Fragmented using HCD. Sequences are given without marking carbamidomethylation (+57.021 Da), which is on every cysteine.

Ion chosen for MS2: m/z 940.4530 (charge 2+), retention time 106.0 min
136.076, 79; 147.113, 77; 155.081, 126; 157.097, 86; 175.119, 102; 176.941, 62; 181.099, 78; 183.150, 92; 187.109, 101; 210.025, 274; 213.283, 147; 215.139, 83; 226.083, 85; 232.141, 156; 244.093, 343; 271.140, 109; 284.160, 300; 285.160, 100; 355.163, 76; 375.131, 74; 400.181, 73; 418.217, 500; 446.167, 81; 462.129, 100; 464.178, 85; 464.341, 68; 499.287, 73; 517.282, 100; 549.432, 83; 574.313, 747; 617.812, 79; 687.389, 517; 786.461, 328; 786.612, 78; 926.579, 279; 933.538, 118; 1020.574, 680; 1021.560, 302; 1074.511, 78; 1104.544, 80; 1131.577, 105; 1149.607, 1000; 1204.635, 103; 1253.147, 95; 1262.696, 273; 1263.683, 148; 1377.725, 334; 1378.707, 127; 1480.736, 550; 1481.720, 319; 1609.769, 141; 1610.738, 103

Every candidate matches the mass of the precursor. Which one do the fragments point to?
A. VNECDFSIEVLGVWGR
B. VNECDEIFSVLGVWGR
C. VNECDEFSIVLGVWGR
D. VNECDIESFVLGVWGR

D, which is VNECDIESFVLGVWGR. For the b and y ions, the match counts are 9 for A, 10 for B, 9 for C and 12 for D.

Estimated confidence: confident
Matched peaks: y10 1149.607, y5 574.313, y9 1020.574, y6 687.389, y3 418.217, int NE 244.093, y12 1377.725, y7 786.461, y11 1262.696, y2 232.141, y8 933.538, y10-H2O 1131.577, y1 175.119, y4 517.282, int GV 157.097, int NE-H2O 226.083